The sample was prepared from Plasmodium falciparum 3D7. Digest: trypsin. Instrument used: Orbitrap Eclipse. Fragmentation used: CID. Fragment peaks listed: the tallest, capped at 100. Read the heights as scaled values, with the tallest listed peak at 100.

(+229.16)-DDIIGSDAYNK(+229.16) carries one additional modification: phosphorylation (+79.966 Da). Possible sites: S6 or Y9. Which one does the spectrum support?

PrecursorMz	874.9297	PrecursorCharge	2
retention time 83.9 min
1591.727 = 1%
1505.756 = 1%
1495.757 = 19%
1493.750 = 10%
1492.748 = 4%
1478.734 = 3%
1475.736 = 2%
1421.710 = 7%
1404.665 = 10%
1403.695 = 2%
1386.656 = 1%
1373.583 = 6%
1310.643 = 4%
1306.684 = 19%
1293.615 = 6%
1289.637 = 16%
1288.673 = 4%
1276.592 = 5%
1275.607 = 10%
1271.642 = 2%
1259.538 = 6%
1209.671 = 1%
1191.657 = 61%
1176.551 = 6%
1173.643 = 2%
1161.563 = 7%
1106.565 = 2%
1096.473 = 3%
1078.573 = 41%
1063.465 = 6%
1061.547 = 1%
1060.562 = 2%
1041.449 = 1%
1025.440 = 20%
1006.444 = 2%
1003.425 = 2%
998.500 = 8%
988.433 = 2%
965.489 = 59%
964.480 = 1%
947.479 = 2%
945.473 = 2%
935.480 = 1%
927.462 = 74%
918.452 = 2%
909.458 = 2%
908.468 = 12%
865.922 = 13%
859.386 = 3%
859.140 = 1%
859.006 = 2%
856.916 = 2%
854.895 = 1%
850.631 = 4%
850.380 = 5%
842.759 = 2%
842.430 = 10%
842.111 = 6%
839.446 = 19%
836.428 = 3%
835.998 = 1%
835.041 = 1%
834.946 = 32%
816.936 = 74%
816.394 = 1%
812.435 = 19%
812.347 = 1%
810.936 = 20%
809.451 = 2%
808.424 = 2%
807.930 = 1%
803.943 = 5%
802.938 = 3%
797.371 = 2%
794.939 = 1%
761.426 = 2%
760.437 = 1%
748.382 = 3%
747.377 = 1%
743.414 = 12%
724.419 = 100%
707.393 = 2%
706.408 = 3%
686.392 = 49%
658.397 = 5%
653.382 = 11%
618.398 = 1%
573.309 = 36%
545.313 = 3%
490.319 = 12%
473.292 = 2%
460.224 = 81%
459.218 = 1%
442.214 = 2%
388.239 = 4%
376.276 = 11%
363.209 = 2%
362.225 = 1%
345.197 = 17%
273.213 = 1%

Site assignment: S6 ((+229.16)-DDIIGS(+79.97)DAYNK(+229.16)). Evidence: y4 at 724.419, y5 at 839.446 and b7 at 1025.440. Fits S6. Does not fit Y9.

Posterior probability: 99%
Peak identities: 376.276 -> y1 | 490.319 -> y2 | 653.382 -> y3 | 724.419 -> y4 | 839.446 -> y5 | 1006.444 -> y6 | 1063.465 -> y7 | 1176.551 -> y8 | 1289.637 -> y9 | 1404.665 -> y10 | 345.197 -> b1 | 460.224 -> b2 | 573.309 -> b3 | 686.392 -> b4 | 743.414 -> b5 | 1025.440 -> b7 | 1096.473 -> b8 | 1259.538 -> b9 | 1373.583 -> b10 | 473.292 -> y2-17 | 706.408 -> y4-18 | 707.393 -> y4-17 | 908.468 -> y6-98 | 988.433 -> y6-18 | 965.489 -> y7-98 | 1078.573 -> y8-98 | 1191.657 -> y9-98 | 1306.684 -> y10-98 | 1386.656 -> y10-18 | 442.214 -> b2-18 | 812.435 -> b6-98 | 927.462 -> b7-98 | 998.500 -> b8-98 | 1161.563 -> b9-98 | 1275.607 -> b10-98 | 545.313 -> a3 | 658.397 -> a4 | 865.922 -> p-18(2+)